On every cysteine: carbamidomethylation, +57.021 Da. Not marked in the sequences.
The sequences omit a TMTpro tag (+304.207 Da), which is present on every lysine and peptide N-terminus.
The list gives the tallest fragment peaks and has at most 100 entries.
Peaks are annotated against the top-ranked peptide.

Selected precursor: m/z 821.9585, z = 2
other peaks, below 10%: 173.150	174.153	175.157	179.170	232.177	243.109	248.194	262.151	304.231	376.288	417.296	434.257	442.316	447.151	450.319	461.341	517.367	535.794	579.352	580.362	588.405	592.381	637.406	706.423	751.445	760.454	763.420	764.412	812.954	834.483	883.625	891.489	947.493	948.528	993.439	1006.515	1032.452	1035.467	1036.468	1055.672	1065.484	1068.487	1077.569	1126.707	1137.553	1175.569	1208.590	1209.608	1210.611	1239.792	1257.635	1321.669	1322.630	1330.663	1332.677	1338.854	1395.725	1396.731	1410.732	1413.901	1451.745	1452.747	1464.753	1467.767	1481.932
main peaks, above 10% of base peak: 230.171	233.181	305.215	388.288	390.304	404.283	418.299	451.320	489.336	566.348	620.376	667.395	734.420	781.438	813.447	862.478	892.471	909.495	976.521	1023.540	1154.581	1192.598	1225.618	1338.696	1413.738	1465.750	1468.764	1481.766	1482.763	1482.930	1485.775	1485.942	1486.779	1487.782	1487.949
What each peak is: 418.299 b1 | 451.320 y1 | 305.215 intact tag | 489.336 b2 | 390.304 a1 | 620.376 b3 | 1192.598 b8 | 1225.618 y8 | 734.420 b4 | 781.438 y4 | 862.478 b5 | 667.395 y3 | 1023.540 y6 | 566.348 y2 | 976.521 b6 | 1154.581 y7 | 813.447 precursor-NH3++ | 909.495 y5 | 892.471 y5-NH3 | 1077.569 b7 | 1175.569 b8-NH3 | 592.381 a3 | 1006.515 y6-NH3 | 834.483 a5 | 706.423 a4 | 461.341 a2 | 812.954 precursor-H2O++ | 891.489 y5-H2O | 764.412 y4-NH3 | 1208.590 y8-NH3 | 948.528 a6 | 1137.553 y7-NH3 | 763.420 y4-H2O | 243.109 int. NQ
Proposed sequence: LAMNQNTDK 0.99
Calculated mass: 1641.9005 Da
Precursor error: +1.2 ppm
Cleavages seen: 8 of 8
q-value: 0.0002
Species: Homo sapiens
Observed mass: 1641.902 Da

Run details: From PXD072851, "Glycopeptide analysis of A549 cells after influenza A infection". Conditions of this sample: organism: Homo sapiens; influenza A virus; strain: A549; material: cells; fraction: F13. The peptides result from digestion with trypsin. Fragment ions were generated by HCD.